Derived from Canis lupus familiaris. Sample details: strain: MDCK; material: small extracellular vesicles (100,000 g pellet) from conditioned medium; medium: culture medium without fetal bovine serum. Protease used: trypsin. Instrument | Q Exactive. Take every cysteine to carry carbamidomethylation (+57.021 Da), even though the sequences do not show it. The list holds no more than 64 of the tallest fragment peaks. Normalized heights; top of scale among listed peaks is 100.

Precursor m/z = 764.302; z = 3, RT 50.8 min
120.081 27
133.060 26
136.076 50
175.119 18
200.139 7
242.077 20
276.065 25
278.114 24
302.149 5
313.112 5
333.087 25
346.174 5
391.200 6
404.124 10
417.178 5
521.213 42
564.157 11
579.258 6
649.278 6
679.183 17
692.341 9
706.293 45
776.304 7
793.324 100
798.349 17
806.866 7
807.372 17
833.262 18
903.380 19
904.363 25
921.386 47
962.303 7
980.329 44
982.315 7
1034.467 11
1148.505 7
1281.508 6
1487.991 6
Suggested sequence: DCGACDPGFYNLQSGQGCER
Confidence in the match: almost certain, 99%
Chemical formula: C91H135N29O35S3; Calculated mass: 2289.8838 Da; Bonds covered: 15 of 19; Precursor neutral mass: 2289.884 Da; Order taken from the database: D1-C2, P7-G8, G17-E19
Interpreted peaks: 120.08 [imm(F)]; 136.08 [imm(Y)]; 175.12 [y1]; 276.07 [b2]; 278.11 [int(YN)]; 302.15 [int(PGF)]; 333.09 [b3]; 391.20 [int(YNL)]; 404.12 [b4]; 417.18 [int(DPGF)]; 521.21 [y4]; 564.16 [b5]; 579.26 [int(PGFYN)]; 649.28 [y5]; 679.18 [b6]; 692.34 [int(PGFYNL)]; 706.29 [y6]; 776.30 [y7-17]; 793.32 [y7]; 798.35 [y14-17^2+]; 806.87 [y14^2+]; 833.26 [b8]; 903.38 [y8-18]; 904.36 [y8-17]; 921.39 [y8]; 962.30 [b9-18]; 980.33 [b9]; 1034.47 [y9]; 1148.51 [y10]